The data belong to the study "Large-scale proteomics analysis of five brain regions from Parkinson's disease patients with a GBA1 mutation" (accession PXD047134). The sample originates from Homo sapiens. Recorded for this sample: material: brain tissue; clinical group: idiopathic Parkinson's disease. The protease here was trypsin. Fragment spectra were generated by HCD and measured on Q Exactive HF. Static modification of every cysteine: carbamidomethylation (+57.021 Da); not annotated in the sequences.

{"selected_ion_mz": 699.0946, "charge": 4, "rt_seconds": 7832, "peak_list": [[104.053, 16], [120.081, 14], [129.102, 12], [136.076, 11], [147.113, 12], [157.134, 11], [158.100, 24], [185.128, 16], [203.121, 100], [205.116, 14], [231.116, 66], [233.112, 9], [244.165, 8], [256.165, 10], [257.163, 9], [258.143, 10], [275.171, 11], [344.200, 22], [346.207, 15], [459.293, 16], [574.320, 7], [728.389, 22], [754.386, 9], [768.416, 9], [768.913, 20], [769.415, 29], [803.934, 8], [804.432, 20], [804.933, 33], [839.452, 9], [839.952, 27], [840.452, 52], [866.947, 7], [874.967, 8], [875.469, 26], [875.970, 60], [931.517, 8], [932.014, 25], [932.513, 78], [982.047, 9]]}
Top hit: ARPSDQVFCYNPATDSWSAVRPLR (0.60)
Marked peaks:
- y13^2, 728.389
- y15^2, 866.947
- b7, 754.386
- F immonium, 120.081
- Y immonium, 136.076
Likely also present: MVLAAAGGVEHQQLLDLAQK/3 at m/z 698.05, with y1 147.113, b2 231.116, y2 275.171, b3 344.200, y3 346.207, y4 459.293, y5 574.320